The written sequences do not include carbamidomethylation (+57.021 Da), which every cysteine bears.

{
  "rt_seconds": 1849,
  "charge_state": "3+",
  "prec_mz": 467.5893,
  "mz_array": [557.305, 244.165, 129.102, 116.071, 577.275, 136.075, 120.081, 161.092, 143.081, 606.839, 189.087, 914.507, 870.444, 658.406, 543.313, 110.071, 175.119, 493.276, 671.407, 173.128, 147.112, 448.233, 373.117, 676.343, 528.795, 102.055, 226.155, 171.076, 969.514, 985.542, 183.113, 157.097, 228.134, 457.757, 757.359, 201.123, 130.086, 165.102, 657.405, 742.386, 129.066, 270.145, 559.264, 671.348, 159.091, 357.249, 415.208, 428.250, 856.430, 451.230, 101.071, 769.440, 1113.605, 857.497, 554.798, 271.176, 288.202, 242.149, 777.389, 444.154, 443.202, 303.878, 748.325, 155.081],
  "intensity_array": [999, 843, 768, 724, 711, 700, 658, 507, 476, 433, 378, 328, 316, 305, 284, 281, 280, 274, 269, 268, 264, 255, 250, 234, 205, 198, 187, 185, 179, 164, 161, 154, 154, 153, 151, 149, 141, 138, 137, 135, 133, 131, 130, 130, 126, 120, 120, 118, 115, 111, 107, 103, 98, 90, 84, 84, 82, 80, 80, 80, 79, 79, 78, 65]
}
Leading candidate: STVGAAGWKGELPK
Chance of being right: 99%
Alternatives: n/a
Chemical formula: C63H101N17O19
Error: +0.1 ppm
Explained intensity: 46%
Backbone bonds with an ion: 10 of 13
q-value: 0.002
Observed mass: 1399.746 Da
Stretches of unproven order: S1-T2, G7-W8, G10-E11
Annotation: y1 at 147.112, y2 at 244.165, y3 at 357.249, y5 at 543.313, y6 at 671.407, y8 at 914.507, y8 2+ at 457.757, y9 at 985.542, y9 2+ at 493.276, y10 2+ at 528.795, y11 at 1113.605, y11 2+ at 557.305, y12 2+ at 606.839, b2 at 189.087, y1-H2O at 129.102, y1-NH3 at 130.086, y2-H2O at 226.155, b2-H2O at 171.076, b3-H2O at 270.145, a2 at 161.092, internal VGA at 228.134, internal KGEL at 428.250, imm(E) at 102.055, imm(W) at 159.091

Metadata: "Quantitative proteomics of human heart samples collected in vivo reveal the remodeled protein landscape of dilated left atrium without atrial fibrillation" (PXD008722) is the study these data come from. The sample derives from Homo sapiens. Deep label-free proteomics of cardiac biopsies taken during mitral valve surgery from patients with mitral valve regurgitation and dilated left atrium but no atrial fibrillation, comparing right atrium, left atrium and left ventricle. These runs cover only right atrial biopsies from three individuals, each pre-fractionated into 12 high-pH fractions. The sample: material: right atrium biopsy; clinical group: mitral valve regurgitation; fraction: 2. The sample was digested using trypsin. The mass spectrometer used was Q Exactive, with HCD as the fragmentation method.